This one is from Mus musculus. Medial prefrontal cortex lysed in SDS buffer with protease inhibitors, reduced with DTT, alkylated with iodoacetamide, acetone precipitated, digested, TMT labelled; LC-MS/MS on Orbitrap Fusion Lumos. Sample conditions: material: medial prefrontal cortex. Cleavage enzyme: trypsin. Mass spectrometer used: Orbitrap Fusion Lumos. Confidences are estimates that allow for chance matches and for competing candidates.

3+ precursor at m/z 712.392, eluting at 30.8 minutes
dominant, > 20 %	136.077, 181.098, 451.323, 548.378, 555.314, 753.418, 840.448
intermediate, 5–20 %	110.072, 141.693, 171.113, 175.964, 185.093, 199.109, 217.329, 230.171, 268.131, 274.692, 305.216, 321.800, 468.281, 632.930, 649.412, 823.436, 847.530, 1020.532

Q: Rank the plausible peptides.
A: (+304.21)-YSPTSPTYSPTTPK(+304.21)
Certainty: 99%

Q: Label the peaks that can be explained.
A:
136.077  imm. Y
171.113  internal-PT-CO
181.098  internal-PT-H2O
185.093  internal-SP
199.109  internal-PT
274.692  y(2)++
305.216  intact tag
451.323  y(1)
468.281  b(1)
548.378  y(2)
555.314  b(2)
753.418  b(4)
840.448  b(5)
847.530  y(5)
1020.532  b(7)-H2O

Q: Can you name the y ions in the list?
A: y1, y2 and y5.

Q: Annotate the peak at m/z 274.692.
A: The signal at m/z 274.692 is annotated y(2)++: the last 2 residues (PK), charge 2+.

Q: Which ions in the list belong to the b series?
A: b1, b2, b4 and b5.